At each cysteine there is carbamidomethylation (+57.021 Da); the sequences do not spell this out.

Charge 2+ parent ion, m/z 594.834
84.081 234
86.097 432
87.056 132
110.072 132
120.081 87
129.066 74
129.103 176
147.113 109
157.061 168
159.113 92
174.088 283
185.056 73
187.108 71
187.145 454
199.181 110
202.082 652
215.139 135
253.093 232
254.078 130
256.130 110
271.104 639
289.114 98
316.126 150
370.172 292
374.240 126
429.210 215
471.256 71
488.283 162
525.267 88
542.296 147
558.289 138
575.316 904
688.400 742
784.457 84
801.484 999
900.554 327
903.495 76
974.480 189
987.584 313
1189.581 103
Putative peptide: NSSVLISNNLK
How sure: 99%
Mods: none
Theoretical neutral mass: 1187.6510 Da
Explained intensity: 77%
Backbone bonds with an ion: 8 of 10
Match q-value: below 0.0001
Observed mass: 1187.653 Da
Order not fixed by the main ion series: N1-S2, N9-L10
Peaks accounted for: 84.081 (immonium K-NH3), 86.097 (immonium L/I), 87.056 (a1), 129.103 (y1-H2O), 147.113 (y1), 159.113 (int SV-CO), 174.088 (a2), 185.056 (b2-NH3), 187.108 (int SV), 202.082 (b2), 271.104 (b3-H2O), 289.114 (b3), 316.126 (int SNN), 370.172 (b4-H2O), 374.240 (y3), 429.210 (int ISNN), 471.256 (y4-NH3), 488.283 (y4), 558.289 (y5-NH3), 575.316 (y5), 688.400 (y6), 784.457 (y7-NH3), 801.484 (y7), 900.554 (y8), 987.584 (y9)

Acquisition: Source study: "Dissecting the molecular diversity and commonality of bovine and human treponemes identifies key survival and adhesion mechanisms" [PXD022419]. Recorded for this sample: organism: Treponema phagedenis; material: cell pellet. The protease here was trypsin. Source instrument: Q Exactive.